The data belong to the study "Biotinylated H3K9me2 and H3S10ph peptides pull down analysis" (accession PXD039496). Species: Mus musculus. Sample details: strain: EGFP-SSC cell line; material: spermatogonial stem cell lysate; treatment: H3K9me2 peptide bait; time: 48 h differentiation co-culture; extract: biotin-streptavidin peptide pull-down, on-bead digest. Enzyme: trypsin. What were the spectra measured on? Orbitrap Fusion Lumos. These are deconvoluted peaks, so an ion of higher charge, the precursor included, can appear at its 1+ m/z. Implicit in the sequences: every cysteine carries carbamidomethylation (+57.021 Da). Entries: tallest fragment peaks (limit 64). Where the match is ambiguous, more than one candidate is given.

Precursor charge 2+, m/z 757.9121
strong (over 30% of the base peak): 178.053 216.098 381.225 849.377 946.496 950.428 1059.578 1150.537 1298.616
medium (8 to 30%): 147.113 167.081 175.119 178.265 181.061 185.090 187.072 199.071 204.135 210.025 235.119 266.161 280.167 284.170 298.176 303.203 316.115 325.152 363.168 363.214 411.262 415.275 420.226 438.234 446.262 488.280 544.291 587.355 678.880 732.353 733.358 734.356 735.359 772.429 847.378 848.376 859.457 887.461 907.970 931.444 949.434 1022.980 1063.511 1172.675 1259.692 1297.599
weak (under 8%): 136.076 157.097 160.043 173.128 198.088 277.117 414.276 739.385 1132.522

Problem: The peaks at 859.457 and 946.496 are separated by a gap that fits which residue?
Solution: Gap: 87.039 | Match: serine (S) | Residue mass: 87.032

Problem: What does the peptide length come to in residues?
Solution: 16 residues long.

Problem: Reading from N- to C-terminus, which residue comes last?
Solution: That is lysine (K).

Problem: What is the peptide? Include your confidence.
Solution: SAPSILSSGQVGQVGK
Posterior probability: 99%
Other candidates: none in contention

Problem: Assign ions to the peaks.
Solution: y10 = 946.496, y11 = 1059.578, y13 = 1259.692, int(PSI-H2O) = 280.167, y9 = 859.457, int(PSI) = 298.176, y2 = 204.135, y8 = 772.429, int(PSIL) = 411.262, y6 = 587.355, y14²⁺ = 678.880, y12 = 1172.675, y5 = 488.280, b4-H2O = 325.152, y1 = 147.113, b5-H2O = 438.234, y3 = 303.203

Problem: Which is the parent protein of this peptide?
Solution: 40S small subunit processome assembly factor 1 (Fsaf1, Q8CIL4), residues 243 to 258.